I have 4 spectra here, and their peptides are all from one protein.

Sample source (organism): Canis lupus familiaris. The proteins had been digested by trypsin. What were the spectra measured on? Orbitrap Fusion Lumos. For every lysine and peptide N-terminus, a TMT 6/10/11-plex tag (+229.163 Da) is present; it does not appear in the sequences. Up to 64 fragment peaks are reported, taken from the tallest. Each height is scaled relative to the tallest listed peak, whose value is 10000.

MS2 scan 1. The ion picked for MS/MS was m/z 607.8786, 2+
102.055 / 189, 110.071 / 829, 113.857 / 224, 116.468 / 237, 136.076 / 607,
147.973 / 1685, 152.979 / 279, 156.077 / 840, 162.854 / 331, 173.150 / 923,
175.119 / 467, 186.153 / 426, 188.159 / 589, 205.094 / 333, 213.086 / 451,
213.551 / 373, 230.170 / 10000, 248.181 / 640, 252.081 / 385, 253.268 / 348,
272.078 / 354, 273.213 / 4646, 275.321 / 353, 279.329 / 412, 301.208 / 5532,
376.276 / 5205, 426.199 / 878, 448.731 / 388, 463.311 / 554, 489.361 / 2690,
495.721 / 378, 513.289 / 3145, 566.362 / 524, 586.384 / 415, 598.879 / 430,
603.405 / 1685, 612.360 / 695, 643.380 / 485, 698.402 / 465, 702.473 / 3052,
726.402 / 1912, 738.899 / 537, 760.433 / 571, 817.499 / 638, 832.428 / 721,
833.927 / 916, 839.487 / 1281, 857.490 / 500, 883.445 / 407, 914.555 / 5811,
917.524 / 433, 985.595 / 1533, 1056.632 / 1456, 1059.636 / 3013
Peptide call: APDVNIK (prob. 0.99)
Interpreted peaks: 213.086 [PD internal] | 230.170 [intact tag] | 273.213 [a1] | 301.208 [b1] | 376.276 [y1] | 426.199 [PDVN internal] | 489.361 [y2] | 513.289 [b3] | 586.384 [y3-NH3] | 598.879 [precursor-H2O(2+)] | 603.405 [y3] | 612.360 [b4] | 698.402 [a5] | 702.473 [y4] | 726.402 [b5] | 817.499 [y5] | 839.487 [b6] | 914.555 [y6]

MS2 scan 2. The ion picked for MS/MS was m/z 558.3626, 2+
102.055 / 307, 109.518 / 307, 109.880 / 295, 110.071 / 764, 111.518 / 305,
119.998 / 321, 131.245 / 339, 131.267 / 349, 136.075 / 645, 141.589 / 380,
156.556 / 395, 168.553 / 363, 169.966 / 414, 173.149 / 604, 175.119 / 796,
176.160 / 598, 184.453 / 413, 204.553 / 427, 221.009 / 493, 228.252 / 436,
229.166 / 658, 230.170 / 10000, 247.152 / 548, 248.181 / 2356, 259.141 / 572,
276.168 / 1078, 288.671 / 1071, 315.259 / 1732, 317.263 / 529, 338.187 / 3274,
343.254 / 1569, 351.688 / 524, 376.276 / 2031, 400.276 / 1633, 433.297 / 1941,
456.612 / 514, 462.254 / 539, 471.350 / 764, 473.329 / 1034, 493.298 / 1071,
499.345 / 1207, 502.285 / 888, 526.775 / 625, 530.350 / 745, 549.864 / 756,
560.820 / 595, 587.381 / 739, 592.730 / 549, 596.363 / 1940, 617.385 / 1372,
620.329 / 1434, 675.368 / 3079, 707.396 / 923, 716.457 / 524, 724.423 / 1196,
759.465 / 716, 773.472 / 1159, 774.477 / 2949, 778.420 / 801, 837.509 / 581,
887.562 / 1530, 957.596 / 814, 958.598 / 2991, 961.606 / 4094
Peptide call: IGVSGPK (prob. 0.99)
Interpreted peaks: 230.170 [intact tag] | 315.259 [a1] | 343.254 [b1] | 376.276 [y1] | 400.276 [b2] | 471.350 [a3] | 473.329 [y2] | 499.345 [b3] | 530.350 [y3] | 617.385 [y4] | 716.457 [y5] | 773.472 [y6]

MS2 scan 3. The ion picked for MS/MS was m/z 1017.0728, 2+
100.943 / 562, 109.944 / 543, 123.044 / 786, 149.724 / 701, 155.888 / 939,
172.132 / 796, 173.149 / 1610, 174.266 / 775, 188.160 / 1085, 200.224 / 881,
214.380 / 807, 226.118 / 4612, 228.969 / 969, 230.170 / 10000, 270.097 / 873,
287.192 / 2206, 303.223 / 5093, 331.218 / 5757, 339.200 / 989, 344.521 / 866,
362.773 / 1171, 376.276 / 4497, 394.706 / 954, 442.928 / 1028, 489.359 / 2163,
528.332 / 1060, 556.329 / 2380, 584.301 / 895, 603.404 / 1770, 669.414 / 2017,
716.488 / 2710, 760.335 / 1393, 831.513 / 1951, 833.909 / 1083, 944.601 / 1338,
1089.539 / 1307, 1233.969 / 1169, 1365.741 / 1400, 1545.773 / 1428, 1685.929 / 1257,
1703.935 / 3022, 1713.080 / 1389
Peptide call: TPQISMSDIDLNLK (prob. 0.99)
Interpreted peaks: 226.118 [PQ internal] | 230.170 [intact tag] | 303.223 [a1] | 331.218 [b1] | 339.200 [PQI internal] | 376.276 [y1] | 489.359 [y2] | 528.332 [a3] | 556.329 [b3] | 603.404 [y3] | 669.414 [b4] | 716.488 [y4] | 831.513 [y5] | 944.601 [y6] | 1089.539 [b8]

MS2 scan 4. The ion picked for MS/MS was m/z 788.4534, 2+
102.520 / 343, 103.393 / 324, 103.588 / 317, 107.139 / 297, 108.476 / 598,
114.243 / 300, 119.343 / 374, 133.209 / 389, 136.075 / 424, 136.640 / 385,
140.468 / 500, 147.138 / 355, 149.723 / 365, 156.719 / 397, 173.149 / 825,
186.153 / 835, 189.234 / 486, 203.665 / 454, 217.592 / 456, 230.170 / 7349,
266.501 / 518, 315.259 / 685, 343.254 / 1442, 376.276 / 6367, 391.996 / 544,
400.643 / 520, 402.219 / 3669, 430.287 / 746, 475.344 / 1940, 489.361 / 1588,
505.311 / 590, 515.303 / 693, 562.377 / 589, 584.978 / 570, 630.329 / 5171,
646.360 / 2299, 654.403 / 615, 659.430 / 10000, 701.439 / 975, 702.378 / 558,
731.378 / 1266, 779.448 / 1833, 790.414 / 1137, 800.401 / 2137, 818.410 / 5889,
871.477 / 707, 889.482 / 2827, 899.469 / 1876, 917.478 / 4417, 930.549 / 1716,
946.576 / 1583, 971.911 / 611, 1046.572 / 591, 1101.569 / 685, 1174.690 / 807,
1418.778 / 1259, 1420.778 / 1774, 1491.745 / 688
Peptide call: GDLDTSVPSVK (prob. 0.99)
Interpreted peaks: 230.170 [intact tag] | 376.276 [y1] | 402.219 [b2] | 475.344 [y2] | 515.303 [b3] | 562.377 [y3] | 630.329 [b4] | 659.430 [y4] | 731.378 [b5] | 779.448 [precursor-H2O(2+)] | 790.414 [a6] | 800.401 [b6-H2O] | 818.410 [b6] | 889.482 [a7] | 899.469 [b7-H2O] | 917.478 [b7] | 946.576 [y7] | 1101.569 [b9] | 1174.690 [y9]

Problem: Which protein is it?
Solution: AHNAK nucleoprotein (AHNAK, A0A8C0MJ24).